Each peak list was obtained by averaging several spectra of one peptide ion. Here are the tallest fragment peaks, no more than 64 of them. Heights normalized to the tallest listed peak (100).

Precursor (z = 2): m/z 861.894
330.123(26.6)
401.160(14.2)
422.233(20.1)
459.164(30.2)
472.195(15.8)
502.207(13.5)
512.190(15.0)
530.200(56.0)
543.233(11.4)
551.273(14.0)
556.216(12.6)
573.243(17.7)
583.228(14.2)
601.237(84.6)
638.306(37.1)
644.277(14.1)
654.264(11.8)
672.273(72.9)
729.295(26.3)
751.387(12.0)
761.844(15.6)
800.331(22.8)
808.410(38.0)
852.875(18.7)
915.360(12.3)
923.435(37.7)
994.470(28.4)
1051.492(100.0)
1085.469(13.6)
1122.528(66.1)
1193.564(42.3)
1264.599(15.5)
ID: AEEEAAAGADGLSEFQK, 99%
Monoisotopic mass: 1721.7744 Da
Matched intensity: 96%
Order not fixed by the main ion series: A1-E2, F15-K17
Peak labels: 330.123: b3, 401.160: internal EEAA, 422.233: y3, 459.164: b4, 502.207: a5, 512.190: b5-H2O, 530.200: b5, 551.273: y4, 573.243: a6, 583.228: b6-H2O, 601.237: b6, 638.306: y5, 644.277: a7, 654.264: b7-H2O, 672.273: b7, 729.295: b8, 751.387: y6, 761.844: y15(2+), 800.331: b9, 808.410: y7, 852.875: precursor-H2O(2+), 915.360: b10, 923.435: y8, 994.470: y9, 1051.492: y10, 1085.469: b12, 1122.528: y11, 1193.564: y12, 1264.599: y13

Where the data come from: The sample analysed here came from Zea mays. The peptide ions were fragmented by CID.